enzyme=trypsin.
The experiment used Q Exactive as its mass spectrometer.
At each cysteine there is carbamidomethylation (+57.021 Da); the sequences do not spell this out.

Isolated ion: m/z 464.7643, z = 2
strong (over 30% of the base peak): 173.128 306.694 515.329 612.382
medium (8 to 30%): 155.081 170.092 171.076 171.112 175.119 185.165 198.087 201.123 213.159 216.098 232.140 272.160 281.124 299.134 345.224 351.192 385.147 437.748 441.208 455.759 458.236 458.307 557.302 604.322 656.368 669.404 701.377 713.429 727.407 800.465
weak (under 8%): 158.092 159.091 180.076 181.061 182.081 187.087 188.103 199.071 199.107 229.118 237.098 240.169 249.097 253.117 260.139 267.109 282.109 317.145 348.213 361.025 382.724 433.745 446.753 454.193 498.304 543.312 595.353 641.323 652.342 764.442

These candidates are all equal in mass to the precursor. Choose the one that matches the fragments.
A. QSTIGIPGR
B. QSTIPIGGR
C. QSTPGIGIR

C: QSTPGIGIR. b and y ions matched: 8 for A, 8 for B and 11 for C.

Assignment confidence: high, 99%
Labelled peaks:
int. PG 155.081
y1-NH3 158.092
int. GI 171.112
y1 175.119
a2 188.103
b2-H2O 198.087
b2-NH3 199.071
int. TP 199.107
b2 216.098
b3-H2O 299.134
y6++ 306.694
b3 317.145
y3 345.224
y7-H2O++ 348.213
b5-NH3 454.193
precursor-H2O++ 455.759
y4 458.307
y5-NH3 498.304
y5 515.329
y6-NH3 595.353
y6 612.382
b7 641.323
y7 713.429
y8 800.465